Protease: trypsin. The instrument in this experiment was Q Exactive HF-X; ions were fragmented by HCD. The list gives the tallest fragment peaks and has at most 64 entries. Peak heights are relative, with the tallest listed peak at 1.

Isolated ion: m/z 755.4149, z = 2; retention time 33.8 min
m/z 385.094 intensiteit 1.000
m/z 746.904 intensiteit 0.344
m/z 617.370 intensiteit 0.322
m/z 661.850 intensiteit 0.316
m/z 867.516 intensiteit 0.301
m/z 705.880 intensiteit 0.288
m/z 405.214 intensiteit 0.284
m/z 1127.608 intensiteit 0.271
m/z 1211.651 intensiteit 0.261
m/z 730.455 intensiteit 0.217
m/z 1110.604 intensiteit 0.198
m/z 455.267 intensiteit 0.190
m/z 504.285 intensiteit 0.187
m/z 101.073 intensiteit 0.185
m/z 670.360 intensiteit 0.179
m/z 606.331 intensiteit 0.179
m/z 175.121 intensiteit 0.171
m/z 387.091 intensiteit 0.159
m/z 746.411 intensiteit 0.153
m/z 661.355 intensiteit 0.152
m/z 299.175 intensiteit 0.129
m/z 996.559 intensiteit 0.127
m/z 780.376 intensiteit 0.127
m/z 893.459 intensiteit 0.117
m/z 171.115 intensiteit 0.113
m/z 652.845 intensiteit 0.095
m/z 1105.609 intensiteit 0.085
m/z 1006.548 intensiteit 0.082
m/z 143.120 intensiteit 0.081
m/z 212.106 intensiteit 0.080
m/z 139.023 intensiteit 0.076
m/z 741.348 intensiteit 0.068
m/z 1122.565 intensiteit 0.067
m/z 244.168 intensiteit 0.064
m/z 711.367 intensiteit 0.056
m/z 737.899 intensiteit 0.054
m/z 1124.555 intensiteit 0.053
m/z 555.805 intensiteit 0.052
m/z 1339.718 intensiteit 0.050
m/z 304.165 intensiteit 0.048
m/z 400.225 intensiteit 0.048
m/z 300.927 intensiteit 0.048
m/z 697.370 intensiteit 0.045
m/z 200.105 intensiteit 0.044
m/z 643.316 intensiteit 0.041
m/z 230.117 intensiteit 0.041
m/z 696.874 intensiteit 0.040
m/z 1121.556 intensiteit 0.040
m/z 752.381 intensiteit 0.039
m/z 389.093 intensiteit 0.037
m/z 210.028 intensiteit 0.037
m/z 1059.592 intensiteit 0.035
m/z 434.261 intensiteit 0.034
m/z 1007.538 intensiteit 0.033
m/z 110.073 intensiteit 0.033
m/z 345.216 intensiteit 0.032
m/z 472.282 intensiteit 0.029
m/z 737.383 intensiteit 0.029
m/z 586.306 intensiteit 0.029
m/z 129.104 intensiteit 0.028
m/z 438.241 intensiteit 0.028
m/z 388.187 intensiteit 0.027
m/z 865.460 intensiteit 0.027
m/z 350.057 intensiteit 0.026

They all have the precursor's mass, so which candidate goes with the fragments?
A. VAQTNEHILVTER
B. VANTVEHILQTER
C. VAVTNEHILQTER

A. Ion types: b and y; matched: 24 for A, 8 for B and 8 for C.

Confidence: 99%
Ions assigned:
  175.12 y1 +R
  304.17 y2 +E
  405.21 y3 +T
  504.29 y4 +V
  617.37 y5 +L
  730.46 y6 +I
  867.52 y7 +H
  434.26 y7^2
  996.56 y8 +E
  1110.60 y9 +N
  555.81 y9^2
  1211.65 y10 +T
  606.33 y10^2
  1339.72 y11 +Q
  670.36 y11^2
  705.88 y12^2 +A
  171.12 b2 +VA
  299.18 b3 +Q
  400.23 b4 +T
  643.32 b6 +NE
  780.38 b7 +H
  893.46 b8 +I
  1006.55 b9 +L
  1105.61 b10 +V
  388.19 y3-NH3
  661.36 y11-H2O^2
  661.85 y11-NH3^2
  696.87 y12-H2O^2
  697.37 y12-NH3^2
  143.12 a2
  752.38 a7
  865.46 a8
  746.41 p-H2O^2
  746.90 p-NH3^2
  200.11 internal-AQ
  212.11 internal-QT-H2O
  230.12 internal-QT
  101.07 Imm-Q
  110.07 Imm-H